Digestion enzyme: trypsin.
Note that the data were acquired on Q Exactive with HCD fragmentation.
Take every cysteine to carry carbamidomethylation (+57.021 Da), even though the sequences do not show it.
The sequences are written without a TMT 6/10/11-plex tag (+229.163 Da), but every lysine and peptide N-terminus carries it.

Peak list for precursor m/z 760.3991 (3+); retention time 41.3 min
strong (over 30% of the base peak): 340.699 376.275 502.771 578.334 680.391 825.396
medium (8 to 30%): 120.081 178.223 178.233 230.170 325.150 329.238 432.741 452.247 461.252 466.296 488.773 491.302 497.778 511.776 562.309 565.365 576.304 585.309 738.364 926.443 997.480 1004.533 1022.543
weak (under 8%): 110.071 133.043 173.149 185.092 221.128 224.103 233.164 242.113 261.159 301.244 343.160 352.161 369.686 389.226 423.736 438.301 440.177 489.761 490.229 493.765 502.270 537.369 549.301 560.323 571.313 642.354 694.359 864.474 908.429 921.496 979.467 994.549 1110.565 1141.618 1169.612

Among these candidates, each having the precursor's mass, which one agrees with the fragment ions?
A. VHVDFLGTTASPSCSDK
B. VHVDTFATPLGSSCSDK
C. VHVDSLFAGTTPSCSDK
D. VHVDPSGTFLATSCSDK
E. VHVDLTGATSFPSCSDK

(D)
The b and y ions that match come to 11 for A, 11 for B, 11 for C, 23 for D and 12 for E.

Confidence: firm, 99%
Assigned peaks:
mz,ion
376.275,y1
491.302,y2
578.334,y3
738.364,y4
369.686,y4^2+
825.396,y5
926.443,y6
997.480,y7
1110.565,y8
329.238,b1
466.296,b2
565.365,b3
680.391,b4
340.699,b4^2+
389.226,b5^2+
864.474,b6
432.741,b6^2+
921.496,b7
461.252,b7^2+
1022.543,b8
511.776,b8^2+
1169.612,b9
585.309,b9^2+
560.323,y3-H2O
908.429,y6-H2O
979.467,y7-H2O
423.736,b6-H2O^2+
452.247,b7-H2O^2+
1004.533,b8-H2O
502.771,b8-H2O^2+
576.304,b9-H2O^2+
301.244,a1
438.301,a2
537.369,a3
994.549,a8
1141.618,a9
185.092,internal PS
224.103,internal PSG-H2O
233.164,internal FL-CO
242.113,internal PSG
261.159,internal FL
343.160,internal PSGT
352.161,internal HVD
490.229,internal PSGTF
110.071,imm H
120.081,imm F
133.043,imm C(cam)
230.170,intact tag